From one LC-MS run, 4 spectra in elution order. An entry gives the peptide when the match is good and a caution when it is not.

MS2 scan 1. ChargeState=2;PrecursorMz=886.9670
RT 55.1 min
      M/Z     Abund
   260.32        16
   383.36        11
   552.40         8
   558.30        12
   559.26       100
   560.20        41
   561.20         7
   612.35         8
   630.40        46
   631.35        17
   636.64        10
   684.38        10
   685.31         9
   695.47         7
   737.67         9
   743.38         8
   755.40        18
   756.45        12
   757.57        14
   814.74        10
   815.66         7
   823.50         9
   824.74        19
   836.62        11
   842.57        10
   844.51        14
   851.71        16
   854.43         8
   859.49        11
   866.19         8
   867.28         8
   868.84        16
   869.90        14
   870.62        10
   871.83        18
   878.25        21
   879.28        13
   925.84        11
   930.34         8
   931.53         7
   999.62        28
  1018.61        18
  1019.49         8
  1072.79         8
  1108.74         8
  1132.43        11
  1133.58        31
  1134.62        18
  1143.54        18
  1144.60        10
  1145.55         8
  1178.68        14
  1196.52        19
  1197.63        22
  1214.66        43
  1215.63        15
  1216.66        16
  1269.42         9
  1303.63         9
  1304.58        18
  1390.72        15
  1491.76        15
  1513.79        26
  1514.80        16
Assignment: APLTSGIDSSTLAPSN[Deamidated]LK (confident)
Modified residues: deamidation on N16
Theoretical neutral mass: 1771.9204 Da
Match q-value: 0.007
Precursor neutral mass: 1771.919 Da
Explained peaks:
- y5, 559.26
- y6, 630.40
- b13, 1214.66
- y5 M+1, 560.20
- y11, 1133.58
- b16, 1513.79
- parent-18^2, 878.25
- y10, 1018.61
- y11 M+1, 1134.62
- b8, 755.40
- b12, 1143.54
- y6 M+1, 631.35
- y2, 260.32
- b16 M+1, 1514.80
- y17^2, 851.71
- b13 M+1, 1215.63
- y14, 1390.72
- y15, 1491.76
- y8, 844.51
- b4, 383.36
- b9 or y17-18^2, 842.57
- b12 M+1, 1144.60
- y13, 1303.63
- y10 M+1, 1019.49
- a7 or y6-18, 612.35
- y7, 743.38

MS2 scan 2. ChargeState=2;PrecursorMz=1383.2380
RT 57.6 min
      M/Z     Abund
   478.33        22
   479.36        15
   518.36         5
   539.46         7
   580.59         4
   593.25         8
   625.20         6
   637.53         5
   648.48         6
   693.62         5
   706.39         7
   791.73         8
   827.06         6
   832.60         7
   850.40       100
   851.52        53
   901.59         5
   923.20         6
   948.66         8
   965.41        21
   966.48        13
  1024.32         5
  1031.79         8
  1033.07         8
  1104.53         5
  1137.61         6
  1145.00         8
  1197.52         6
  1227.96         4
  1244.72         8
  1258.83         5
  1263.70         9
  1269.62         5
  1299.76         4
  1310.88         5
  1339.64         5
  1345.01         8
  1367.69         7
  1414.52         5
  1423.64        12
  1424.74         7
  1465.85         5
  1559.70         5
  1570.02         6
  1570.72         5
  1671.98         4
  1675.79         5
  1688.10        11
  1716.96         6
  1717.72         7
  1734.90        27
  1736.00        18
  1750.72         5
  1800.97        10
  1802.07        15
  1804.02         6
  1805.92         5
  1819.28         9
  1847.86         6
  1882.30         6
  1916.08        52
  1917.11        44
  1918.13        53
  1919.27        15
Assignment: LKPLPVAPSQPTLGSSNIN[Deamidated]GSIDYPAK (probable)
Modified residues: deamidation on N19
Theoretical neutral mass: 2764.4647 Da
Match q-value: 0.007
Precursor neutral mass: 2764.461 Da
Explained peaks:
- y8, 850.40
- y8 M+1, 851.52
- b19, 1916.08
- b19 M+1, 1917.11
- y17, 1734.90
- y4, 478.33
- y9, 965.41
- y17 M+1, 1736.00
- y9 M+1, 966.48
- y14, 1423.64
- b17, 1688.10
- b18, 1800.97
- y5, 593.25
- y6, 706.39
- y17-17, 1717.72
- y14 M+1, 1424.74
- b6, 648.48
- y17-18, 1716.96

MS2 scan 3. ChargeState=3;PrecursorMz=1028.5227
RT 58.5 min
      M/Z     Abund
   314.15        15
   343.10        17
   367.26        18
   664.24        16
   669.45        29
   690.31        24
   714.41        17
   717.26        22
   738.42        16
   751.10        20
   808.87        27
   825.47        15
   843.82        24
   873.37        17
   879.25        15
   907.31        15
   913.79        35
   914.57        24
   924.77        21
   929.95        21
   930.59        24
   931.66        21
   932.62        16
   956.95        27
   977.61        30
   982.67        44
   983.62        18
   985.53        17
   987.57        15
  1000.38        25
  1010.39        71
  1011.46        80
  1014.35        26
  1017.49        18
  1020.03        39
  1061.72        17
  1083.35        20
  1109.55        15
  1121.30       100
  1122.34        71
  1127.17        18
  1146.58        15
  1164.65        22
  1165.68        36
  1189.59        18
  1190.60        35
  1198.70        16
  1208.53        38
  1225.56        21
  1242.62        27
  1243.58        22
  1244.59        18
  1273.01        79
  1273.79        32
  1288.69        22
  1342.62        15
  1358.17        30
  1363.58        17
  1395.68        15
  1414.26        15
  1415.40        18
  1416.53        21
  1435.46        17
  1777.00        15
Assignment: LQQGLESSPATIN[Deamidated]EVVQVHAAESISSPYK (likely); else LQQGLESSPATINEVVQ[Deamidated]VHAAESISSPYK (unlikely)
The peaks do not settle the modification site.
Precursor neutral mass: 3082.546 Da
Explained peaks (best match):
- y21^2, 1121.30
- b10, 1011.46
- y24^2, 1273.01
- y23^2, 1208.53
- y26^2, 1358.17
- y18-18^2, 977.61
- b6, 669.45
- y12, 1288.69
- y22^2, 1164.65
- b12, 1225.56
- y13, 1416.53
- y17^2, 929.95
- y11, 1189.59
- b7-18, 738.42
- b8-18 or b16-18^2, 825.47

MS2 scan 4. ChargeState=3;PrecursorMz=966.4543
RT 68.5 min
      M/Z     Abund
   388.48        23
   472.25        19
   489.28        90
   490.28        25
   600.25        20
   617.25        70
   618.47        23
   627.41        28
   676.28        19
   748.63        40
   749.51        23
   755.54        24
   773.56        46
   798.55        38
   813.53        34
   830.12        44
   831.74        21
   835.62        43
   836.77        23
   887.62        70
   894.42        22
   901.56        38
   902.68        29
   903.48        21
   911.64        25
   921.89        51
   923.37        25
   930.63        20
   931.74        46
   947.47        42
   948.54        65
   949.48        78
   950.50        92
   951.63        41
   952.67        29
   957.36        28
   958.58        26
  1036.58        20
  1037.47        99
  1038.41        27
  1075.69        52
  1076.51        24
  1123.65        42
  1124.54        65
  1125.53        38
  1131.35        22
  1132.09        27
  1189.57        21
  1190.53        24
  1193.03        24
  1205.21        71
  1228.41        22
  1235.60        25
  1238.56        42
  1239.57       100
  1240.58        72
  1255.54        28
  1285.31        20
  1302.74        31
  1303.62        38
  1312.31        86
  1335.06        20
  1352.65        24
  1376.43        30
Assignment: RLLEDGEDFNLGDALDSSN[Deamidated]SMQTIQK (likely); else RLLEDGEDFNLGDALDSSNSMQ[Deamidated]TIQK (unlikely); else RLLEDGEDFN[Deamidated]LGDALDSSNSMQTIQK (unlikely)
The peaks do not settle the modification site.
Precursor neutral mass: 2896.341 Da
Explained peaks (best match):
- y11, 1239.57
- y9, 1037.47
- y8, 950.50
- y4, 489.28
- b24^2, 1312.31
- y11 M+1, 1240.58
- b22^2, 1205.21
- y5, 617.25
- b16^2, 887.62
- y10, 1124.54
- b20^2, 1075.69
- b14^2, 773.56
- b15^2, 830.12
- y7, 835.62
- y8 M+1, 951.63
- y15^2, 798.55
- y10 M+1, 1125.53
- b7, 813.53
- b11, 1302.74
- b25^2, 1376.43
- b5, 627.41
- b23^2, 1255.54
- y9 M+1, 1038.41
- b21-18^2, 1132.09
- y4 M+1, 490.28
- y12, 1352.65
- y7 M+1, 836.77
- b10, 1189.57
- y4-17, 472.25

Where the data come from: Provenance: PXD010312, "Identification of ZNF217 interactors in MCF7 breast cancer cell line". Organism of origin: Homo sapiens. Sample conditions: strain: MCF7; material: cells; treatment: pull-down with anti-ZNF217 antibody (RIME). Peptides were generated by digestion with trypsin. Spectra from LTQ Orbitrap, fragmentation method CID. Fragment tolerance: 0.5 m/z.